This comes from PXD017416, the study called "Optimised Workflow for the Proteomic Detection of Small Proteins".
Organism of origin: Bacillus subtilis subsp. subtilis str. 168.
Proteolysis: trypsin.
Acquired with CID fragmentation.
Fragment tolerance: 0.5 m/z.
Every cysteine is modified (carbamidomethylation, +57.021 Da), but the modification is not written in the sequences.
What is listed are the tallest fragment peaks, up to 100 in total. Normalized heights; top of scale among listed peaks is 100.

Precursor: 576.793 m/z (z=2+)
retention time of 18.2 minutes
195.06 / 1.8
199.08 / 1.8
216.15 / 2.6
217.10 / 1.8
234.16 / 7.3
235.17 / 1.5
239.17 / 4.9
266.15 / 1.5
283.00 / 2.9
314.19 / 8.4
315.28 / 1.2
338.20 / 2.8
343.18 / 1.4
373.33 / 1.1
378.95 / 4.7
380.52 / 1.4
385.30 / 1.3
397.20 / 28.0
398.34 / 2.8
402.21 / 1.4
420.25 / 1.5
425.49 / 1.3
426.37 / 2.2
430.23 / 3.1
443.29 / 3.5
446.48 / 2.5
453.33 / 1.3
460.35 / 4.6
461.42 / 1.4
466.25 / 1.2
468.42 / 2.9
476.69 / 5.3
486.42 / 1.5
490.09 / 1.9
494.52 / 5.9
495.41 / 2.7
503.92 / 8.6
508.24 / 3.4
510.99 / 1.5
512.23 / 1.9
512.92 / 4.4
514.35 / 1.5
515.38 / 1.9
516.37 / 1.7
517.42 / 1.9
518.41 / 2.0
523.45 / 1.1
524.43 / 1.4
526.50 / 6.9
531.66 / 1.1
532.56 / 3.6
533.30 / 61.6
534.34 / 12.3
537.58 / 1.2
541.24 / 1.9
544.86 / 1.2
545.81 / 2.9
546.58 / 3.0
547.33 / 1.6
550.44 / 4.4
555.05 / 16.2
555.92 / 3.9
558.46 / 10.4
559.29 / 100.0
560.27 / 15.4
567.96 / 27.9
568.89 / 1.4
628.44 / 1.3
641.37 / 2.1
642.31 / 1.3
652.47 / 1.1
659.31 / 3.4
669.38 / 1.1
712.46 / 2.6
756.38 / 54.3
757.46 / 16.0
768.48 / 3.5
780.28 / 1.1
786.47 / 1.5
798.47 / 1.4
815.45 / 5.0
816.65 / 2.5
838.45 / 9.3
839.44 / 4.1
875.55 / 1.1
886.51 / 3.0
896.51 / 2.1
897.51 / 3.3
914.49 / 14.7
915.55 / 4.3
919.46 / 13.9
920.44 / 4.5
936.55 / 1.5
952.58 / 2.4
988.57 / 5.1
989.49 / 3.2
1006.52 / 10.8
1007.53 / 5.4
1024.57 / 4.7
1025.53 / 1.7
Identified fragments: y2 +SK 234.16, y3 +Y 397.20, y5 +FD 659.31, y6 +R 815.45, y7 +V 914.49, b2 +TH 239.17, b3 +V 338.20, b6 +RFD 756.38, b7 +Y 919.46, b8 +S 1006.52, b8^2 503.92, y2-H2O 216.15, y7-H2O 896.51, y7-NH3 897.51, b8-H2O 988.57, p-H2O^2 567.96, y3 isotope 398.34, b6 isotope 757.46, y7 isotope 915.55, b7 isotope 920.44, b8 isotope 1007.53
Shortlist: {"THVRFDYSK": 0.99}
Elemental formula: C52H77N15O15; Intensity explained: 36%; Bond coverage: 6 of 8; Protein match: Glucose-6-phosphate isomerase (pgi, P80860); Residues: 2-10; Organism: Bacillus subtilis; Measured neutral mass: 1151.571 Da